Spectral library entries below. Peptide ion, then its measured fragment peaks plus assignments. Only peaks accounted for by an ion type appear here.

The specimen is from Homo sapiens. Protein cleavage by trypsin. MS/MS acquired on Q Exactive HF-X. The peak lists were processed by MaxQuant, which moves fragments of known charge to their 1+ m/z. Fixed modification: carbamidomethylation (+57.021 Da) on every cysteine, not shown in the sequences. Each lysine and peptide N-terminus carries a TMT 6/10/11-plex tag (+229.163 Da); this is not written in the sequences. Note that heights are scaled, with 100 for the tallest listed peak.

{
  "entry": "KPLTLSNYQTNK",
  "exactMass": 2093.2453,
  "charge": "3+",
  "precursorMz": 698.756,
  "mz": [136.076, 230.170, 376.276, 490.319, 559.433, 587.428, 591.366, 701.415, 702.398, 719.425, 769.570, 797.565, 870.618, 880.603, 882.489, 898.612, 983.702, 1011.696, 1070.733, 1080.718, 1083.564, 1098.729, 1184.779, 1194.761, 1212.771, 1347.843, 1375.836, 1503.894, 1507.833, 2094.260],
  "intensity": [24.3, 100.0, 32.4, 35.4, 30.0, 65.7, 64.8, 9.4, 16.5, 28.8, 20.3, 26.2, 21.2, 9.8, 14.7, 73.8, 27.0, 41.1, 11.9, 13.4, 12.5, 56.4, 16.4, 21.5, 83.8, 18.8, 27.9, 13.9, 9.3, 35.6],
  "annotation": ["immonium Y", "cleaved tag", "y1", "y2", "a1", "b1", "y3", "y4-H2O", "y4-NH3", "y4", "a3", "b3", "a4", "b4-H2O", "y5", "b4", "a5", "b5", "a6", "b6-H2O", "y7", "b6", "a7", "b7-H2O", "b7", "a8", "b8", "b9", "y11", "p"]
}
Conf.: 99%

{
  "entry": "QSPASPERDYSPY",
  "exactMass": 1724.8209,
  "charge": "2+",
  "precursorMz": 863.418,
  "mz": [136.076, 230.170, 279.134, 330.234, 358.229, 417.266, 445.261, 613.351, 672.388, 700.384, 800.359, 854.415, 926.480, 1026.454, 1082.580, 1113.485, 1180.581, 1197.608, 1281.575, 1368.608, 1419.709, 1429.691, 1447.704, 1725.831],
  "intensity": [7.1, 29.8, 29.0, 17.2, 34.0, 9.2, 21.5, 7.9, 4.3, 19.0, 7.5, 4.6, 4.0, 6.6, 3.6, 4.6, 8.1, 24.4, 23.5, 20.0, 13.7, 4.1, 9.9, 100.0],
  "annotation": ["immonium Y", "cleaved tag", "y2", "a1", "b1", "a2", "b2", "b4", "a5", "b5", "y6", "p-H2O++", "b7", "y8", "b8", "y9", "b9-NH3", "b9", "y11", "y12", "a11", "b11-H2O", "b11", "p"]
}
Conf.: 99%